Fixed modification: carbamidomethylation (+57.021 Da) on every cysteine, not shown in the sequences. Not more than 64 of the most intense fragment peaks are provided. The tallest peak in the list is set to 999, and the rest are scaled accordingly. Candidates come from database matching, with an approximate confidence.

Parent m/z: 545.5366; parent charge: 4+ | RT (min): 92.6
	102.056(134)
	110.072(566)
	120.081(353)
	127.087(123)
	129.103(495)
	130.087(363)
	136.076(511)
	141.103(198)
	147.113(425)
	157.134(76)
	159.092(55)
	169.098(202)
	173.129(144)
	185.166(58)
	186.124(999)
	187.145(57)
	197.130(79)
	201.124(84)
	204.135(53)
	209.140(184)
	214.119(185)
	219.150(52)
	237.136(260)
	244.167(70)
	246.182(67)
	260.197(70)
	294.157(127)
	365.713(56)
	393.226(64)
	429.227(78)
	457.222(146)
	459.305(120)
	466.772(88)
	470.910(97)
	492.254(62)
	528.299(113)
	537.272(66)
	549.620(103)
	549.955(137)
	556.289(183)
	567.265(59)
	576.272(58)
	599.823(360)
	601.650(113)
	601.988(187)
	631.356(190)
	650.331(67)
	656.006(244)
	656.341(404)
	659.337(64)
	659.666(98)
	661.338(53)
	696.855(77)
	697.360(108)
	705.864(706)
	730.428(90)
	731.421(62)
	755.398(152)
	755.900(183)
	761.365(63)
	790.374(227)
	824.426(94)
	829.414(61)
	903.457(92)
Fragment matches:
  147.11 y1
  260.20 y2
  466.77 y9²⁺
  599.82 y11²⁺
  705.86 y13²⁺
  470.91 y13³⁺
  755.40 y14²⁺
  549.62 y15³⁺
  601.65 y17³⁺
  656.01 y18³⁺
  492.25 y18⁴⁺
  214.12 b2
  129.10 y1-H2O
  130.09 y1-NH3
  201.12 y4-NH3²⁺
  696.86 y13-H2O²⁺
  186.12 a2
  197.13 internal VP
  209.14 internal VH-CO
  237.14 internal VH
  294.16 internal GVH
  393.23 internal GVHV
  457.22 internal YGVH
  102.06 immonium E
  110.07 immonium H
  136.08 immonium Y
  549.96 y15³⁺+i
  601.99 y17³⁺+i
  656.34 y18³⁺+i
  697.36 y13-H2O²⁺+i
  755.90 y14²⁺+i
Candidate sequences: {"NVYGVHVPDHEGRIGMASIK": "90%"}
Modifications: none | Monoisotopic mass: 2178.1004 Da | Precursor mass error: +7.7 ppm | Matched intensity: 69% | Order not shown by the fragments: N1-V2, G4-V5, P8-D9, H10-E11, G12-S18

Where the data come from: The analysed material came from Homo sapiens. The sample: method: Q Exactive, LC-MS/MS. Fragmentation method: HCD.